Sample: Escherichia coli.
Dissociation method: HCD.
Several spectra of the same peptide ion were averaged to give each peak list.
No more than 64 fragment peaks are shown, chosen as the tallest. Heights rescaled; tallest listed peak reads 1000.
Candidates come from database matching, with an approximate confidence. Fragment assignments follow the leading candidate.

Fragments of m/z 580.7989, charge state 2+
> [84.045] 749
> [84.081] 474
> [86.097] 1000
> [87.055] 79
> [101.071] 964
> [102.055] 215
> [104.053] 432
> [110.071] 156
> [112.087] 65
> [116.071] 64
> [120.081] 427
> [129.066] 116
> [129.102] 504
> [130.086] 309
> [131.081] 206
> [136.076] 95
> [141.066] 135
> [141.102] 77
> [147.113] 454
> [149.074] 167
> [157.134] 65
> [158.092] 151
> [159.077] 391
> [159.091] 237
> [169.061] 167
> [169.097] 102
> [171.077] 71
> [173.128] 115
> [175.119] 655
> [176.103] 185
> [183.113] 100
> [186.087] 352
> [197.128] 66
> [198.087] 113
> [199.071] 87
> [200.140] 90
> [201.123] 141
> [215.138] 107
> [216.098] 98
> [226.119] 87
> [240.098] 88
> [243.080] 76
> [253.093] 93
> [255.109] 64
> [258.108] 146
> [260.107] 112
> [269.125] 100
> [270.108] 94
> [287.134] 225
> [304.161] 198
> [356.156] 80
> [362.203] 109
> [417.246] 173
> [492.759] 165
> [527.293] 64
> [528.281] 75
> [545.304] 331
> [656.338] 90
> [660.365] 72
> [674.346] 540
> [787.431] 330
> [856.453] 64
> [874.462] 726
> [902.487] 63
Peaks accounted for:
m/z 175.119: y1 +R
m/z 304.161: y2 +E
m/z 417.246: y3 +I
m/z 545.304: y4 +Q
m/z 674.346: y5 +E
m/z 787.431: y6 +L
m/z 874.462: y7 +S
m/z 159.077: b2 +TG
m/z 287.134: b3 +Q
m/z 158.092: y1-NH3
m/z 527.293: y4-H2O
m/z 528.281: y4-NH3
m/z 656.338: y5-H2O
m/z 856.453: y7-H2O
m/z 492.759: y8-H2O++
m/z 141.066: b2-H2O
m/z 269.125: b3-H2O
m/z 270.108: b3-NH3
m/z 356.156: b4-H2O
m/z 131.081: a2
m/z 173.128: int SL-CO
m/z 183.113: int SL-H2O
m/z 186.087: int GQ
m/z 198.087: int QS-H2O
m/z 201.123: int SL
m/z 216.098: int QS
m/z 240.098: int EQ-H2O
m/z 258.108: int EQ
m/z 84.045: imm E-H2O
m/z 86.097: imm L/I
m/z 101.071: imm Q
m/z 102.055: imm E
m/z 112.087: imm R-NH3
Putative peptide: TGQSLEQIER (prob. 0.99)
Intensity explained: 63%; From protein: ATP-dependent Clp protease proteolytic subunit (clpP, P0A6G7); Taxon: Escherichia coli; Stretches of unproven order: T1-G2